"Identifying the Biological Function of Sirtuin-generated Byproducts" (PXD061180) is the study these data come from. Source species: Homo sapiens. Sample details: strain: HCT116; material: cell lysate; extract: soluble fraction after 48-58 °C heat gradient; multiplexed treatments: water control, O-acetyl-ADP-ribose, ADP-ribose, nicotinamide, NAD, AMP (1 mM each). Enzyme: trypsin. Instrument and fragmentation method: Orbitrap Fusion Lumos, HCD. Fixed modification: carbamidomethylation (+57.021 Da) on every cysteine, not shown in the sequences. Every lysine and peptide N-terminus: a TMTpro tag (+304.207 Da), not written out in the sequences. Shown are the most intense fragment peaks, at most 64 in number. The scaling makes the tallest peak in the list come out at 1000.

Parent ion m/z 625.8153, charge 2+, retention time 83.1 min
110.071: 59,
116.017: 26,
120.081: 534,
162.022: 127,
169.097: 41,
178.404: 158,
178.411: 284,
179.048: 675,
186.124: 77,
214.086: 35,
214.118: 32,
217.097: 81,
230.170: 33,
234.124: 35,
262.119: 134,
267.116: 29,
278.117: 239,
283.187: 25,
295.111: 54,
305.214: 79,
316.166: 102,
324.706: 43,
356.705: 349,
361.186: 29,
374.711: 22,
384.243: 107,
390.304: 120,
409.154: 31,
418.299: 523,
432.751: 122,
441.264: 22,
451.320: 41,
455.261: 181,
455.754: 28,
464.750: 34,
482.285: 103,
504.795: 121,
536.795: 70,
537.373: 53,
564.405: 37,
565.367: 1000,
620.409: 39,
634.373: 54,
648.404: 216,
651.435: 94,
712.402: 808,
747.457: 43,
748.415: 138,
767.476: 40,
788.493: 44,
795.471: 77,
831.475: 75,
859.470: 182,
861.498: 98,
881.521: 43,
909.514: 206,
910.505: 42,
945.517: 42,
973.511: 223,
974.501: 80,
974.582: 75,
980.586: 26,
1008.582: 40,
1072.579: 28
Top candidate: IFM(+15.99)FNVC
Estimated confidence: 99%
Chemical formula: C51[13C]7H88N10[15N]2O14S2
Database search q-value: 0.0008
Protein: Cation-independent mannose-6-phosphate receptor (IGF2R, P11717)
Residues: 964-970
Precursor neutral mass: 1249.616 Da
What each peak is:
m/z 565.367: b2
m/z 712.402: b3
m/z 179.048: y1
m/z 120.081: Imm-F
m/z 418.299: b1
m/z 278.117: y2
m/z 973.511: b5
m/z 648.404: b3-CH4SO
m/z 909.514: b5-CH4SO
m/z 859.470: b4
m/z 262.119: int. FN
m/z 390.304: a1
m/z 305.214: whole tag
m/z 186.124: int. NV-CO
m/z 795.471: b4-CH4SO
m/z 831.475: a4
m/z 295.111: int. FM(+15.99)
m/z 537.373: a2
m/z 945.517: a5
m/z 1008.582: b6-CH4SO
m/z 234.124: int. FN-CO
m/z 214.118: int. NV
m/z 409.154: int. M(+15.99)FN
m/z 361.186: int. FNV
m/z 267.116: int. FM(+15.99)-CO
m/z 1072.579: b6